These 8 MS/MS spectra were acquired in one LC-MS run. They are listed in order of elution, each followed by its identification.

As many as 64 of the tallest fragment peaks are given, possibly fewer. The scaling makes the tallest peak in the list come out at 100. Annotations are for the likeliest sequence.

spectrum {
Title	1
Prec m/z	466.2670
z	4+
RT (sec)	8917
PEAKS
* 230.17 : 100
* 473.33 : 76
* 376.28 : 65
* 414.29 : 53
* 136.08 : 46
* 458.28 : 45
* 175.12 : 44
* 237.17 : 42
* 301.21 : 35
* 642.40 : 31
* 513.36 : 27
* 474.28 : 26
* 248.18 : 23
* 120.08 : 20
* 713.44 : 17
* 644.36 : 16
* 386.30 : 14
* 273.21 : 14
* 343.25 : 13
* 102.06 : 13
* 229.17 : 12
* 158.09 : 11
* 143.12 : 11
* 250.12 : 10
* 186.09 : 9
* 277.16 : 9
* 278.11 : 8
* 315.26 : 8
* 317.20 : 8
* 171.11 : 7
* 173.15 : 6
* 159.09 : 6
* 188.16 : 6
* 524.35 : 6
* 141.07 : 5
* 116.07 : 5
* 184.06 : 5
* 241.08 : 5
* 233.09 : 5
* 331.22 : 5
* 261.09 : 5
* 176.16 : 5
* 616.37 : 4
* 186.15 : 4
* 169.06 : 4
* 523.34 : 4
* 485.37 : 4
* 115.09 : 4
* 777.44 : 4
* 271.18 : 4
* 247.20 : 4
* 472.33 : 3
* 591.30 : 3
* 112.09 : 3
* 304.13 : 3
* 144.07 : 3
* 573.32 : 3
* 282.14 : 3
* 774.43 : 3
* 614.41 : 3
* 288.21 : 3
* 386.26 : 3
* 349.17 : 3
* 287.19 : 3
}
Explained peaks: {"376.28": "y1 +K(+229.16)", "473.33": "y2 +P", "237.17": "y2++", "301.21": "b1 +(+229.16)-A", "414.29": "b2 +I", "513.36": "b3 +V", "642.40": "b4 +E", "713.44": "b5 +A", "273.21": "a1", "386.30": "a2", "485.37": "a3", "614.41": "a4", "143.12": "internal AV-CO", "158.09": "internal AN-CO", "171.11": "internal AV", "186.09": "internal AN", "250.12": "internal NY-CO", "278.11": "internal NY", "102.06": "immonium E", "136.08": "immonium Y", "230.17": "cleaved tag"}
Peptide candidates: {"(+229.16)-AIVEAVANYNDPK(+229.16)": "99%"}
Mass error: +2.0 ppm
Observed mass: 1861.039 Da

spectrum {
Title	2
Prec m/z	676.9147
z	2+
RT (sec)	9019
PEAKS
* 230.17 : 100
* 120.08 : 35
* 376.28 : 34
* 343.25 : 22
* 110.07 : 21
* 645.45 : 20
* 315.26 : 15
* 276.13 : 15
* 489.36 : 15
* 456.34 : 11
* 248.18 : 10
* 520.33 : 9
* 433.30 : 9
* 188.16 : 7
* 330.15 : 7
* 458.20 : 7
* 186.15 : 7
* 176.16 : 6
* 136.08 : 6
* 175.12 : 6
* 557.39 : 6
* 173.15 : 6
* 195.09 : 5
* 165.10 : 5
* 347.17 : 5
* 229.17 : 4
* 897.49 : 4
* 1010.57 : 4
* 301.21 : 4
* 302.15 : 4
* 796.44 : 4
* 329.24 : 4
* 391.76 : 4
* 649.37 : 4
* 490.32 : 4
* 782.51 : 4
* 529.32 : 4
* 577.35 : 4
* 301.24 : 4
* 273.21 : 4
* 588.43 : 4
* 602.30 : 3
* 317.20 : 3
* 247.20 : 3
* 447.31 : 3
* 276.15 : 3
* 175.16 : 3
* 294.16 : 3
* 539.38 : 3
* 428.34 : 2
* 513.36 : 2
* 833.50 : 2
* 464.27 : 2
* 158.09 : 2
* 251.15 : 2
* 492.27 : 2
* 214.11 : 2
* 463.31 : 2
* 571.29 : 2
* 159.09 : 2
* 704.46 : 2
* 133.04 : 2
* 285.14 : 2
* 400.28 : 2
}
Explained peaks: {"376.28": "y1 +K(+229.16)", "433.30": "y2 +G", "520.33": "y3 +S", "649.37": "y4 +E", "796.44": "y5 +F", "897.49": "y6 +T", "1010.57": "y7 +L", "343.25": "b1 +(+229.16)-L", "456.34": "b2 +L", "557.39": "b3 +T", "704.46": "b4 +F", "833.50": "b5 +E", "539.38": "b3-H2O", "315.26": "a1", "428.34": "a2", "120.08": "immonium F", "230.17": "cleaved tag"}
Peptide candidates: {"(+229.16)-LLTFESGK(+229.16)": "99%"}
Mass error: +2.3 ppm
Observed mass: 1351.815 Da

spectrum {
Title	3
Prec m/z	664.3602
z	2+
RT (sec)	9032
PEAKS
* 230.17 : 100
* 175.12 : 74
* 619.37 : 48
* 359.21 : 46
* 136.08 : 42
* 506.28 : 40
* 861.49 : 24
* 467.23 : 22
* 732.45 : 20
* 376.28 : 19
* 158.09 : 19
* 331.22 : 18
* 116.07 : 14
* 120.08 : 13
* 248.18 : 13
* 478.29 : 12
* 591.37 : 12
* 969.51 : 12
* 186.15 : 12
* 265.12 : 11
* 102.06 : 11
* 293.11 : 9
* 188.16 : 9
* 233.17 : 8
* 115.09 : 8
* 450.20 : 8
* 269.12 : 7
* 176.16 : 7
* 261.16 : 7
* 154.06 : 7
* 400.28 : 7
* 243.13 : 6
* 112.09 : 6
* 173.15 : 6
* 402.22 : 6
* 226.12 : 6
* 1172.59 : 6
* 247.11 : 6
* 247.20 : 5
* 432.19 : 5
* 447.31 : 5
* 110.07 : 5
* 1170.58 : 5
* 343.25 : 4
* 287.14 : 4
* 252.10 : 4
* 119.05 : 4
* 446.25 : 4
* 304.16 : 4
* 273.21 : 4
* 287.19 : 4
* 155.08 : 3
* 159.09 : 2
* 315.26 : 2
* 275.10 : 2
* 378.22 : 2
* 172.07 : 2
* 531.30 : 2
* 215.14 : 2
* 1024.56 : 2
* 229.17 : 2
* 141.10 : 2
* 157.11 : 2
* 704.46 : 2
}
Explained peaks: {"175.12": "y1 +R", "304.16": "y2 +E", "467.23": "y3 +Y", "969.51": "y7", "359.21": "b1 +(+229.16)-E", "506.28": "b2 +F", "619.37": "b3 +L", "732.45": "b4 +L", "861.49": "b5 +E", "1024.56": "b6 +Y", "157.11": "y1-H2O", "158.09": "y1-NH3", "287.14": "y2-NH3", "450.20": "y3-NH3", "331.22": "a1", "478.29": "a2", "591.37": "a3", "704.46": "a4", "215.14": "internal LE-CO", "233.17": "internal FL-CO", "243.13": "internal LE", "261.16": "internal FL", "265.12": "internal EY-CO", "275.10": "internal EY-H2O", "293.11": "internal EY", "102.06": "immonium E", "112.09": "immonium R-NH3", "120.08": "immonium F", "136.08": "immonium Y", "230.17": "cleaved tag"}
Peptide candidates: {"(+229.16)-EFLLEYER": "99%"}
Mass error: +2.7 ppm
Observed mass: 1326.706 Da

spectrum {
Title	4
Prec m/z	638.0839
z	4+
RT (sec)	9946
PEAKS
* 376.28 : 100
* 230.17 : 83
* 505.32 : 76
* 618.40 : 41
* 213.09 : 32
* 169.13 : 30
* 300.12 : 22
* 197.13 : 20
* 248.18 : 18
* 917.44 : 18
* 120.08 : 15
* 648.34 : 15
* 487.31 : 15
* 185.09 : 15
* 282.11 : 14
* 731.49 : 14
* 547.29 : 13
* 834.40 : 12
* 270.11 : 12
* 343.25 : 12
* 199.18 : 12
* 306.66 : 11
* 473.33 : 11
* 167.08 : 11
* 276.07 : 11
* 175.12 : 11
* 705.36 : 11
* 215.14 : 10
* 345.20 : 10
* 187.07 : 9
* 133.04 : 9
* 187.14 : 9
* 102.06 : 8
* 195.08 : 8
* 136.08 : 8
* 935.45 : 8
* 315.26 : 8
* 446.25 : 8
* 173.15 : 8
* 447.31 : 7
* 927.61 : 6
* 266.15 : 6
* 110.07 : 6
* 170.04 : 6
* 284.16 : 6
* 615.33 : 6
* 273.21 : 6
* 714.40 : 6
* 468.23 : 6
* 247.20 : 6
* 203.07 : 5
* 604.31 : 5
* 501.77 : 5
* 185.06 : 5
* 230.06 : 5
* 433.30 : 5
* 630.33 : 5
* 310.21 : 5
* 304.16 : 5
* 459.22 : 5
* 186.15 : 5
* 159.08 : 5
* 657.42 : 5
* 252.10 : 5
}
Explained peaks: {"376.28": "y1 +K(+229.16)", "505.32": "y2 +E", "618.40": "y3 +L", "731.49": "y4 +I", "927.61": "y6 +PV", "345.20": "b1 +(+229.16)-D", "446.25": "b2 +T", "547.29": "b3 +T", "648.34": "b4 +T", "705.36": "b5 +G", "834.40": "b6 +E", "935.45": "b7 +T", "487.31": "y2-H2O", "630.33": "b4-H2O", "917.44": "b7-H2O", "266.15": "internal SPV-H2O", "282.11": "internal PDS-H2O", "284.16": "internal SPV", "300.12": "internal PDS", "310.21": "internal PVI", "102.06": "immonium E", "133.04": "immonium C(cam)", "230.17": "cleaved tag"}
Peptide candidates: {"(+229.16)-DTTTGETLC(+57.02)DPDSPVILEK(+229.16)": "99%"}
Mass error: +3.2 ppm
Observed mass: 2548.306 Da

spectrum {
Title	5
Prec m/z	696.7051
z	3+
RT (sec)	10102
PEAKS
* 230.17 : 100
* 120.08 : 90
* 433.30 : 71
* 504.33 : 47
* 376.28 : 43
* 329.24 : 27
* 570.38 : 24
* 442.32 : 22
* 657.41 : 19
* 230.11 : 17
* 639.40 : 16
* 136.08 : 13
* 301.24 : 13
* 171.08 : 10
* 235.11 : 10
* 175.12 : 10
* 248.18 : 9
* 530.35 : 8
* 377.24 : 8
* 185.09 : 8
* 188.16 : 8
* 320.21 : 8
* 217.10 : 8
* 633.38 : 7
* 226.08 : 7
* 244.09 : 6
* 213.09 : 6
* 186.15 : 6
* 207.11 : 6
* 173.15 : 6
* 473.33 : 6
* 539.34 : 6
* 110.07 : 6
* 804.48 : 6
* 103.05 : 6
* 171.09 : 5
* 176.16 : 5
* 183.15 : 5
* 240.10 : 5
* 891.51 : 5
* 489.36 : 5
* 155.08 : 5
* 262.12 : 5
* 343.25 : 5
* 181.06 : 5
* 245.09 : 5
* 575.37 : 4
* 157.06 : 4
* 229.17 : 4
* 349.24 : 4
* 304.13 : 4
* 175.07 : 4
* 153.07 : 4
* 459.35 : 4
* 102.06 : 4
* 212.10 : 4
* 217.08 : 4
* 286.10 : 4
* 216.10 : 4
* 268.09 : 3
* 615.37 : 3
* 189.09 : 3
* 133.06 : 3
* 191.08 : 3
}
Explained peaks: {"376.28": "y1 +K(+229.16)", "433.30": "y2 +G", "504.33": "y3 +A", "633.38": "y4 +E", "329.24": "b1 +(+229.16)-V", "442.32": "b2 +L", "570.38": "b3 +Q", "657.41": "b4 +S", "804.48": "b5 +F", "891.51": "b6 +S", "615.37": "y4-H2O", "639.40": "b4-H2O", "301.24": "a1", "157.06": "internal SS-H2O", "171.08": "internal ST-H2O", "175.07": "internal SS", "189.09": "internal ST", "207.11": "internal SF-CO", "216.10": "internal QS", "217.08": "internal TD", "217.10": "internal SF-H2O", "226.08": "internal NE-H2O", "235.11": "internal SF", "244.09": "internal NE", "262.12": "internal FN", "102.06": "immonium E", "120.08": "immonium F", "230.17": "cleaved tag"}
Peptide candidates: {"(+229.16)-VLQSFSSTDFNEAGK(+229.16)": "99%"}
Mass error: -0.3 ppm
Observed mass: 2087.093 Da

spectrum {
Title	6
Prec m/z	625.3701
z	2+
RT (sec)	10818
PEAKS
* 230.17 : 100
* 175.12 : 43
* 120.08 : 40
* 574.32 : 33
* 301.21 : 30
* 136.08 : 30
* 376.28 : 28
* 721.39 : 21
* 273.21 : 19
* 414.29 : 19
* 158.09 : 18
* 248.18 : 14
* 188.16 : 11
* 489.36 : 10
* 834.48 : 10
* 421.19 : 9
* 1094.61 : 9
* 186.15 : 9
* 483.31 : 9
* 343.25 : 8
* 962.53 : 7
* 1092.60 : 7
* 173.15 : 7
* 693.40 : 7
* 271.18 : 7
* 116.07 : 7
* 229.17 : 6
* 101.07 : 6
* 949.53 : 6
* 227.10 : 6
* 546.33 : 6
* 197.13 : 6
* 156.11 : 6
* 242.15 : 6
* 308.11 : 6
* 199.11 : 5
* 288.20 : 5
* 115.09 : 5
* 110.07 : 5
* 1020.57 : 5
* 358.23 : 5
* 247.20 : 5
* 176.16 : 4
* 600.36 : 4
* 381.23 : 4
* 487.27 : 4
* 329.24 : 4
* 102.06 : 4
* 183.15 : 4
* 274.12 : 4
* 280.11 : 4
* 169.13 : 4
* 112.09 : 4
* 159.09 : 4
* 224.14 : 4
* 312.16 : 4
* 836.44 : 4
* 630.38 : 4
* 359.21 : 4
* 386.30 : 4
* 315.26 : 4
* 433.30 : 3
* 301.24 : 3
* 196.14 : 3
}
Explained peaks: {"175.12": "y1 +R", "288.20": "y2 +L", "836.44": "y6", "949.53": "y7 +L", "301.21": "b1 +(+229.16)-A", "414.29": "b2 +L", "574.32": "b3 +C(+57.02)", "721.39": "b4 +F", "834.48": "b5 +L", "962.53": "b6 +Q", "158.09": "y1-NH3", "271.18": "y2-NH3", "273.21": "a1", "386.30": "a2", "546.33": "a3", "693.40": "a4", "421.19": "internal LC(+57.02)F", "101.07": "immonium Q", "112.09": "immonium R-NH3", "120.08": "immonium F", "230.17": "cleaved tag"}
Peptide candidates: {"(+229.16)-ALC(+57.02)FLQLR": "99%"}
Mass error: +3.3 ppm
Observed mass: 1248.726 Da

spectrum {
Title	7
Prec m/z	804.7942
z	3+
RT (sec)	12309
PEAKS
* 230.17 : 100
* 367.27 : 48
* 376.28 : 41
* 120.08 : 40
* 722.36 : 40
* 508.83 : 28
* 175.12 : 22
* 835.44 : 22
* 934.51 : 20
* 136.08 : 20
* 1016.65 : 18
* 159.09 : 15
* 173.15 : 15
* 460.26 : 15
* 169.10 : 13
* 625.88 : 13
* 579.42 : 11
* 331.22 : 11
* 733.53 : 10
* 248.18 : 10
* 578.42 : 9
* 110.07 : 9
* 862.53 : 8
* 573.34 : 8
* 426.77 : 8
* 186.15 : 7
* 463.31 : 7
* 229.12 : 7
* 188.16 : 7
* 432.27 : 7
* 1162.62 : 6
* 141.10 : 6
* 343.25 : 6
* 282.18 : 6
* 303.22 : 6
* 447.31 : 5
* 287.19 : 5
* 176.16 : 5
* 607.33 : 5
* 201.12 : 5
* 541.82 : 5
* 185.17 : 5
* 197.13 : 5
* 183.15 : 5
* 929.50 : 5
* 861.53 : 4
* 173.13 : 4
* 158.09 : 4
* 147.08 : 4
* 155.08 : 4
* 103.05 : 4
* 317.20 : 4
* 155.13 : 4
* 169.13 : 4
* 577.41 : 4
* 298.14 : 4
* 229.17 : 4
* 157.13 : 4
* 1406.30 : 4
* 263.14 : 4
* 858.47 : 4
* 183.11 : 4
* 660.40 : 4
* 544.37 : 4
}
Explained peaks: {"376.28": "y1 +K(+229.16)", "733.53": "y2 +K(+229.16)", "367.27": "y2++", "1016.65": "y5 +PAD", "508.83": "y5++", "625.88": "y7++ +SF", "331.22": "b1 +(+229.16)-T", "460.26": "b2 +E", "607.33": "b3 +F", "722.36": "b4 +D", "835.44": "b5 +L", "934.51": "b6 +V", "1162.62": "b8 +LD", "303.22": "a1", "432.27": "a2", "141.10": "internal PA-CO", "169.10": "internal PA", "201.12": "internal DL-CO", "229.12": "internal DL", "120.08": "immonium F", "230.17": "cleaved tag"}
Peptide candidates: {"(+229.16)-TEFDLVLDSFPADK(+229.16)K(+229.16)": "99%"}
Mass error: +2.1 ppm
Observed mass: 2411.361 Da

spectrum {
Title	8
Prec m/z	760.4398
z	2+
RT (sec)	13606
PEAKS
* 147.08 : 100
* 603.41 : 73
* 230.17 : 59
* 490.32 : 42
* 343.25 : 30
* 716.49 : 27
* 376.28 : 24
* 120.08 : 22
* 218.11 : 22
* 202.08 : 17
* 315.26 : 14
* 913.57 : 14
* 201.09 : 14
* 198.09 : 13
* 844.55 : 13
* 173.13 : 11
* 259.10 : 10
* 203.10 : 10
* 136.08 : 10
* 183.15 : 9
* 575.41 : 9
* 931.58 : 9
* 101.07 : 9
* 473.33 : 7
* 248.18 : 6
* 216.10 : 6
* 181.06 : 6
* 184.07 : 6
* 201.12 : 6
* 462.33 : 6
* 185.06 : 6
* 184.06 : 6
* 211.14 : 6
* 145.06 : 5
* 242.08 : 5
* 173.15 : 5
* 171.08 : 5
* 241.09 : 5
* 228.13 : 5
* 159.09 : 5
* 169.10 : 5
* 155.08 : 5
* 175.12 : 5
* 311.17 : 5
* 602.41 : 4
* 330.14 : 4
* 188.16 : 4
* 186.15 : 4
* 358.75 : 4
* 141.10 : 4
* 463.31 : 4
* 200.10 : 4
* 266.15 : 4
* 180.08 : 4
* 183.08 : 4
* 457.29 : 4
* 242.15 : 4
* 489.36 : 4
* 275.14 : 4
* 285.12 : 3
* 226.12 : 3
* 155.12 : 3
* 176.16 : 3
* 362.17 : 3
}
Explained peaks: {"147.08": "y1 +Q", "218.11": "y2 +A", "275.14": "y3 +G", "362.17": "y4 +S", "343.25": "b1 +(+229.16)-L", "490.32": "b2 +F", "603.41": "b3 +L", "716.49": "b4 +L", "844.55": "b5 +Q", "931.58": "b6 +S", "200.10": "y2-H2O", "201.09": "y2-NH3", "913.57": "b6-H2O", "315.26": "a1", "462.33": "a2", "575.41": "a3", "145.06": "internal SG", "173.13": "internal SL-CO", "184.07": "internal NS-H2O", "198.09": "internal QS-H2O", "201.12": "internal SL", "202.08": "internal NS", "216.10": "internal QS", "228.13": "internal LN", "241.09": "internal NSG-H2O", "242.15": "internal LQ", "259.10": "internal NSG", "330.14": "internal NSGA", "101.07": "immonium Q", "120.08": "immonium F", "230.17": "cleaved tag"}
Peptide candidates: {"(+229.16)-LFLLQSLNSGAQ": "99%"}
Mass error: +2.7 ppm
Observed mass: 1518.865 Da

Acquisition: The sample was prepared from Emiliania huxleyi. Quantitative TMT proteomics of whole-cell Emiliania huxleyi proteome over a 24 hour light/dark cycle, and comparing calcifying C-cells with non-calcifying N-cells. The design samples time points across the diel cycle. Digestion enzyme: trypsin. Spectra were recorded on Q Exactive HF using HCD fragmentation.